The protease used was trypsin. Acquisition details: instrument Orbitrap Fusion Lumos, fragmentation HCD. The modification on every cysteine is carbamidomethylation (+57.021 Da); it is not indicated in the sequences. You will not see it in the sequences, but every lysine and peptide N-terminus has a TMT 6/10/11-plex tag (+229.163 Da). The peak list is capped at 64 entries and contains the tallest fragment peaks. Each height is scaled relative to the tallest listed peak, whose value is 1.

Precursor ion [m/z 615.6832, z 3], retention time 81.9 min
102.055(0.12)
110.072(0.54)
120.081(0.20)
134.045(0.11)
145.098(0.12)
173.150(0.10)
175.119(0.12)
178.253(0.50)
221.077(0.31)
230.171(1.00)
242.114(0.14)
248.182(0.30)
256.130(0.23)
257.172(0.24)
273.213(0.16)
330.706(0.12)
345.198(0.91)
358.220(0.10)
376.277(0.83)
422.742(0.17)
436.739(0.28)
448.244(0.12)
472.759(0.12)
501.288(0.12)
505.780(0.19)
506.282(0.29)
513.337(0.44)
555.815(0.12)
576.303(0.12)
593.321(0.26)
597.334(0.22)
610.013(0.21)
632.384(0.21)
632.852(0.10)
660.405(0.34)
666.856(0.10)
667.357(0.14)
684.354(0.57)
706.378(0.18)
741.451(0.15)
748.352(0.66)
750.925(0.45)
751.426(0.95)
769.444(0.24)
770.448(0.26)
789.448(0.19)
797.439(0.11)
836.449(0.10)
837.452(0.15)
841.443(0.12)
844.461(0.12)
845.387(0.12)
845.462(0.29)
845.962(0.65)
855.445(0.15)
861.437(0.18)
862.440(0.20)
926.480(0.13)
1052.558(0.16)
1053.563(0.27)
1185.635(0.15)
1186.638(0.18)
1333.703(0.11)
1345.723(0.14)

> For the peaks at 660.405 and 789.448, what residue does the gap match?
The interval measures 129.043 and matches glutamate (E), residue mass 129.043.

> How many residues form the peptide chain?
The peptide is 11 residues long.

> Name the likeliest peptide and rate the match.
- N[Deamidated]LREEALEFHK	confident

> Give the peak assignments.
imm(E) = 102.055 | imm(H) = 110.072 | imm(F) = 120.081 | tag ion = 230.171 | y2++ = 257.172 | y3++ = 330.706 | b1 = 345.198 | y1 = 376.277 | b5++ = 436.739 | y2 = 513.337 | b8++ = 593.321 | precursor-NH3+++ = 610.013 | y3 = 660.405 | b9++ = 666.856 | b9++ isotope = 667.357 | y10++ = 750.925 | y4 = 789.448 | b5-NH3 = 855.445 | b6-NH3 = 926.480 | b8 = 1185.635 | b8 isotope = 1186.638

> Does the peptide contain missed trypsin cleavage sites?
Missed cleavages: 1; C-terminal to R3.

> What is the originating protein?
Malate dehydrogenase (Oxaloacetate-decarboxylating) (NADP(+)) (Dhaf_3085, B8G047), residues 6 to 16.

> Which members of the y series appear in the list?
y1, y2, y3, y4 and y10.